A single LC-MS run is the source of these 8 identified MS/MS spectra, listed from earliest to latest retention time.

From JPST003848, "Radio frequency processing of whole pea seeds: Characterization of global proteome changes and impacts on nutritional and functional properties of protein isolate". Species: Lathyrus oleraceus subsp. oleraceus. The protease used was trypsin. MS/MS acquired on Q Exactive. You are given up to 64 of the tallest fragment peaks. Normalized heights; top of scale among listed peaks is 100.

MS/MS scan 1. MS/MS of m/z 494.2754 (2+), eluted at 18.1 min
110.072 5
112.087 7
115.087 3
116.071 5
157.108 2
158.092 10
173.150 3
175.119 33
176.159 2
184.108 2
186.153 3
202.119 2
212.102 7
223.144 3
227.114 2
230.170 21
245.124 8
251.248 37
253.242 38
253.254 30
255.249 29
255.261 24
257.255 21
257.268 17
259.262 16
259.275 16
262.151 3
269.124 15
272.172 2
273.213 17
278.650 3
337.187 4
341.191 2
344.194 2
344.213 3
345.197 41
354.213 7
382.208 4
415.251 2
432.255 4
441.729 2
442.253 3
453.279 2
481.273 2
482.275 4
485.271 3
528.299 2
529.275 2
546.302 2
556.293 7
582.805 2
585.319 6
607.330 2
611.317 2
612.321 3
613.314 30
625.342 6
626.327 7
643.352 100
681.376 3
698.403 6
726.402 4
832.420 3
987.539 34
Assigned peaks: 175.119 (y1 +R); 262.151 (y2 +S); 432.255 (y4 +GI); 546.302 (y5 +N); 643.352 (y6 +P); 345.197 (b1 +(tmt)-D); 442.253 (b2 +P); 556.293 (b3 +N); 613.314 (b4 +G); 726.402 (b5 +I); 157.108 (y1-H2O); 158.092 (y1-NH3); 245.124 (y2-NH3); 529.275 (y5-NH3); 625.342 (y6-H2O); 626.327 (y6-NH3); 528.299 (a3); 585.319 (a4); 698.403 (a5); 485.271 (p-H2O++); 987.539 (p); 269.124 (internal PNG); 382.208 (internal PNGI); 112.087 (Imm-R-NH3); 230.170 (tag ion)
Best match: (tmt)-DPNGISR
How sure: 99%
Elemental formula: C38[13C]4H71N12[15N]O14 | Calculated monoisotopic mass: 986.5348 Da | Precursor error: +1.5 ppm | Backbone bonds with an ion: 6 of 6 | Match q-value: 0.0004 | Measured neutral mass: 986.536 Da

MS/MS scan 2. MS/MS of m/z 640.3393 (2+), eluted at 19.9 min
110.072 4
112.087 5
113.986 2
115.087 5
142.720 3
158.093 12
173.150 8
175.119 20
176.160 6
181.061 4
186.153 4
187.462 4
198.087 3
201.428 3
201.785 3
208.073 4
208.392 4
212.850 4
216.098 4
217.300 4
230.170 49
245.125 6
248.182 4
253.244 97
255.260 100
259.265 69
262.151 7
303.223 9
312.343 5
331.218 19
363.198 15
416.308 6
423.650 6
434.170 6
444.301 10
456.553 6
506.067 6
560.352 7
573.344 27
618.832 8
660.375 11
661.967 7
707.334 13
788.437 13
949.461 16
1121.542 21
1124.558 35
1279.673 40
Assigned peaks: 175.119 (y1 +R); 262.151 (y2 +S); 363.198 (y3 +T); 707.334 (y6 +SQE); 949.461 (y8 +LE); 331.218 (b1 +(tmt)-T); 444.301 (b2 +L); 573.344 (b3 +E); 660.375 (b4 +S); 788.437 (b5 +Q); 158.093 (y1-NH3); 245.125 (y2-NH3); 303.223 (a1); 416.308 (a2); 1279.673 (p); 112.087 (Imm-R-NH3); 230.170 (tag ion)
Best match: (tmt)-TLESQETSR
How sure: 99%
Elemental formula: C49[13C]4H91N14[15N]O21 | Calculated monoisotopic mass: 1278.6618 Da | Precursor error: +1.7 ppm | Backbone bonds with an ion: 8 of 8 | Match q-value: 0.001 | Measured neutral mass: 1278.664 Da

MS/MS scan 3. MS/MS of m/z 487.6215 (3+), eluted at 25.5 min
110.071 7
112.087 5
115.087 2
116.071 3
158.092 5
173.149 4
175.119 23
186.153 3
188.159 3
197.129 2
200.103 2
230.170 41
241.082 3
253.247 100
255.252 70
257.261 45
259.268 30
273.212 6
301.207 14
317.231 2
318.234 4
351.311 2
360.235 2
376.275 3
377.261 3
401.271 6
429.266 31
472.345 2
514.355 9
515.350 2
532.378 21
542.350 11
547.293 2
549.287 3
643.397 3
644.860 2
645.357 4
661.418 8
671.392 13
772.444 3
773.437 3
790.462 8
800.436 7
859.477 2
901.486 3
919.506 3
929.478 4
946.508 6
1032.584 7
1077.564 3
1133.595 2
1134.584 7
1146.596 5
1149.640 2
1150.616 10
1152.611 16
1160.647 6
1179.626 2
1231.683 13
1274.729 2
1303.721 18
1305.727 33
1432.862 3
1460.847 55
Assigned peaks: 175.119 (y1 +R); 532.378 (y2 +K(tmt)); 661.418 (y3 +E); 790.462 (y4 +E); 919.506 (y5 +E); 1032.584 (y6 +I); 1160.647 (y7 +Q); 301.207 (b1 +(tmt)-A); 429.266 (b2 +Q); 542.350 (b3 +I); 671.392 (b4 +E); 800.436 (b5 +E); 929.478 (b6 +E); 158.092 (y1-NH3); 515.350 (y2-NH3); 772.444 (y4-H2O); 773.437 (y4-NH3); 901.486 (y5-H2O); 273.212 (a1); 401.271 (a2); 514.355 (a3); 643.397 (a4); 1460.847 (p); 112.087 (Imm-R-NH3); 230.170 (tag ion)
Best match: (tmt)-AQIEEEK(tmt)R
How sure: 99%
Elemental formula: C57[13C]8H111N15[15N]2O20 | Calculated monoisotopic mass: 1459.8400 Da | Precursor error: +1.8 ppm | Backbone bonds with an ion: 7 of 7 | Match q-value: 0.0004 | Measured neutral mass: 1459.843 Da

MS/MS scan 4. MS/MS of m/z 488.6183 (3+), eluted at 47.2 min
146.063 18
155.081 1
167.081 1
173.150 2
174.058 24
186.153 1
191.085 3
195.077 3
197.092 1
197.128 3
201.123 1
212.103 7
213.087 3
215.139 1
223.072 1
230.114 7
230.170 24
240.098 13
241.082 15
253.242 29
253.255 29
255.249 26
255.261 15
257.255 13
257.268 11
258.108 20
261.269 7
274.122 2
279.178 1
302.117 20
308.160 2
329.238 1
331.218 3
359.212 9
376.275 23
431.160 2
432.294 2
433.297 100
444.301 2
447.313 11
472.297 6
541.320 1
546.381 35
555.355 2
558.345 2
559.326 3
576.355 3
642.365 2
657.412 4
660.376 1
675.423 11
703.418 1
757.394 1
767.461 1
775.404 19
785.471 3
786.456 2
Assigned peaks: 376.275 (y1 +K(tmt)); 447.313 (y2 +A); 576.355 (y3 +E); 359.212 (b1 +(tmt)-E); 472.297 (b2 +L); 559.326 (b3 +S); 660.376 (b4 +T); 775.404 (b5 +D); 558.345 (y3-H2O); 786.456 (y5-H2O); 541.320 (b3-H2O); 642.365 (b4-H2O); 757.394 (b5-H2O); 331.218 (a1); 444.301 (a2); 230.170 (tag ion)
Best match: (tmt)-ELSTDLEAK(tmt)
How sure: 99%
Elemental formula: C58[13C]8H112N12[15N]2O22 | Calculated monoisotopic mass: 1462.8285 Da | Precursor error: +3.1 ppm | Backbone bonds with an ion: 8 of 8 | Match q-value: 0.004 | Measured neutral mass: 1462.833 Da

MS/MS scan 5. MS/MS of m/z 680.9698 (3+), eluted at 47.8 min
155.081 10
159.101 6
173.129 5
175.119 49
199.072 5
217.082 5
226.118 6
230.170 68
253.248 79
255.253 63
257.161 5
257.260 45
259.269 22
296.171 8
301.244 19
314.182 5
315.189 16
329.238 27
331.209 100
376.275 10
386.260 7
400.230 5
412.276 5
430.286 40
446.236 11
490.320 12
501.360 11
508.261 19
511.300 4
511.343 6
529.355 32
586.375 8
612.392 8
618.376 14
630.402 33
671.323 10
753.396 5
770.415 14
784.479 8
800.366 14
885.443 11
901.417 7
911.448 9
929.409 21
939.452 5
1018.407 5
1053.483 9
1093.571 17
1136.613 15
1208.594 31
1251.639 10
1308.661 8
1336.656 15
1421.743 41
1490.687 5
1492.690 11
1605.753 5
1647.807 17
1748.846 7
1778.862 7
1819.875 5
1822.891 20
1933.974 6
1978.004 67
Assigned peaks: 376.275 (y1 +K[+229.1629]); 490.320 (y2 +N); 618.376 (y4 +GA); 508.261 (b2 +[+229.1629]-YD); 671.323 (b3 +Y); 800.366 (b4 +E); 929.409 (b5 +E); 901.417 (a5); 230.170 (tag ion)
Best match: [+229.1629]-YDYEEC[+45.9877]ESEGANK[+229.1629]
How sure: 90%
Measured neutral mass: 2039.888 Da

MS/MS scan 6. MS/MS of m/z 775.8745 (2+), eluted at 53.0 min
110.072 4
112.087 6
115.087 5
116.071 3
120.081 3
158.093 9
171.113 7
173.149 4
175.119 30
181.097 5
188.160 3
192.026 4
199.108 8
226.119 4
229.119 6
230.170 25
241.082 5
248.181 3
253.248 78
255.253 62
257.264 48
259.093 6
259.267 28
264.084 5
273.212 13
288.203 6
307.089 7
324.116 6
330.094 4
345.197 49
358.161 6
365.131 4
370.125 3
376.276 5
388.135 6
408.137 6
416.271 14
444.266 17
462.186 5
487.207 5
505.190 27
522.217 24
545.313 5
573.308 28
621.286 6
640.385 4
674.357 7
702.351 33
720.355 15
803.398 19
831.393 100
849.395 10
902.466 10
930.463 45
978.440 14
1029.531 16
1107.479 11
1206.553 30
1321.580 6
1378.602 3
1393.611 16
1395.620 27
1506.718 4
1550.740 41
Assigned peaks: 175.119 (y1 +R); 324.116 (y2 +C[+45.9877]); 522.217 (y4 +PT); 621.286 (y5 +V); 720.355 (y6 +V); 849.395 (y7 +E); 978.440 (y8 +E); 1107.479 (y9 +E); 1206.553 (y10 +V); 345.197 (b1 +[+229.1629]-D); 444.266 (b2 +V); 573.308 (b3 +E); 702.351 (b4 +E); 831.393 (b5 +E); 930.463 (b6 +V); 1029.531 (b7 +V); 158.093 (y1-NH3); 307.089 (y2-NH3); 408.137 (y3-NH3); 505.190 (y4-NH3); 416.271 (a2); 545.313 (a3); 674.357 (a4); 803.398 (a5); 902.466 (a6); 1550.740 (p); 171.113 (internal PT-CO); 181.097 (internal PT-H2O); 199.108 (internal PT); 229.119 (internal VE); 241.082 (internal EE-H2O); 259.093 (internal EE); 358.161 (internal VEE); 370.125 (internal EEE-H2O); 388.135 (internal EEE); 487.207 (internal VEEE); 112.087 (Imm-R-NH3); 230.170 (tag ion)
Best match: [+229.1629]-DVEEEVVPTC[+45.9877]R
How sure: 90%
Measured neutral mass: 1549.734 Da

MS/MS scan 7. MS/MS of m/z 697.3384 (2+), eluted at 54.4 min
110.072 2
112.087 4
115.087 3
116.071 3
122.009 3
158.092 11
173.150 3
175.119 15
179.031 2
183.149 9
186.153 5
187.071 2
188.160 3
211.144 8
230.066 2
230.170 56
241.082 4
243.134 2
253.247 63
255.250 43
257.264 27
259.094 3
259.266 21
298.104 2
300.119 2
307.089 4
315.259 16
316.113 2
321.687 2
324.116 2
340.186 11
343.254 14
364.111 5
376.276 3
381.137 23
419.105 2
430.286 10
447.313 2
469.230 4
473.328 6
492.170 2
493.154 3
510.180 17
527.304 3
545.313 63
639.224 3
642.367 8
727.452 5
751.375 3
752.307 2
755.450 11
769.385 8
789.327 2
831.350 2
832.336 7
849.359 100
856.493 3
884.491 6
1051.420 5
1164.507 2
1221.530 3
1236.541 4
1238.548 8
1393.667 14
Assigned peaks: 175.119 (y1 +R); 324.116 (y2 +C[+45.9877]); 381.137 (y3 +G); 510.180 (y4 +E); 639.224 (y5 +E); 752.307 (y6 +L); 849.359 (y7 +P); 1051.420 (y9 +SD); 343.254 (b1 +[+229.1629]-I); 430.286 (b2 +S); 545.313 (b3 +D); 642.367 (b4 +P); 755.450 (b5 +L); 884.491 (b6 +E); 158.092 (y1-NH3); 307.089 (y2-NH3); 364.111 (y3-NH3); 492.170 (y4-H2O); 493.154 (y4-NH3); 831.350 (y7-H2O); 832.336 (y7-NH3); 527.304 (b3-H2O); 315.259 (a1); 727.452 (a5); 856.493 (a6); 1393.667 (p); 183.149 (internal PL-CO); 187.071 (internal EG); 211.144 (internal PL); 241.082 (internal EE-H2O); 243.134 (internal LE); 259.094 (internal EE); 298.104 (internal EEG-H2O); 300.119 (internal SDP); 316.113 (internal EEG); 340.186 (internal PLE); 469.230 (internal PLEE); 112.087 (Imm-R-NH3); 230.170 (tag ion)
Best match: [+229.1629]-ISDPLEEGC[+45.9877]R
How sure: 90%
Measured neutral mass: 1392.662 Da

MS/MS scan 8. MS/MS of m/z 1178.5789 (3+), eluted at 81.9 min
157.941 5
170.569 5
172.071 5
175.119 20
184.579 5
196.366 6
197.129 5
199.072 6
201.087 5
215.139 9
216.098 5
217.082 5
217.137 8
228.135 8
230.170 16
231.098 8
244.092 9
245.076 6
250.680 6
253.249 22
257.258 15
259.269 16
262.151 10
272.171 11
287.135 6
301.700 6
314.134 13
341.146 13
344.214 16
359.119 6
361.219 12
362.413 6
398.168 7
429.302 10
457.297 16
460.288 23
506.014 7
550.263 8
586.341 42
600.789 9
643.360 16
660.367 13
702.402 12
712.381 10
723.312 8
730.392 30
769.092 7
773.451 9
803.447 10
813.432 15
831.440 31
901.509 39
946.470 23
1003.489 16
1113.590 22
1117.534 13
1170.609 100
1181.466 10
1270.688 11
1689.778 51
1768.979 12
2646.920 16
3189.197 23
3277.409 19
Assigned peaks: 175.119 (y1 +R); 262.151 (y2 +S); 361.219 (y3 +V); 460.288 (y4 +V); 660.367 (y6 +AE); 773.451 (y7 +I); 901.509 (y8 +Q); 1113.590 (y10 +PD); 1170.609 (y11 +G); 344.214 (b1 +(tmt)-N); 457.297 (b2 +L); 586.341 (b3 +E); 643.360 (b4 +G); 730.392 (b5 +S); 831.440 (b6 +T); 946.470 (b7 +D); 1003.489 (b8 +G); 1117.534 (b9 +N); 1689.778 (b14); 712.381 (b5-H2O); 813.432 (b6-H2O); 429.302 (a2); 702.402 (a5); 803.447 (a6); 172.071 (internal GN); 197.129 (internal LT-H2O); 199.072 (internal TD-H2O); 201.087 (internal AE); 215.139 (internal LT); 216.098 (internal NT); 217.082 (internal TD); 228.135 (internal NL); 231.098 (internal TE); 244.092 (internal EN); 245.076 (internal DE); 341.146 (internal PDQ); 359.119 (internal DEN); 398.168 (internal GPDQ); 230.170 (tag ion)
Best match: (tmt)-NLEGSTDGNTDENLMLTETVGPDQIAEVVSR
How sure: 99%
Elemental formula: C143[13C]4H242N39[15N]O58S | Calculated monoisotopic mass: 3532.7042 Da | Precursor error: +3.0 ppm | Backbone bonds with an ion: 19 of 30 | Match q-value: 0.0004 | Measured neutral mass: 3532.715 Da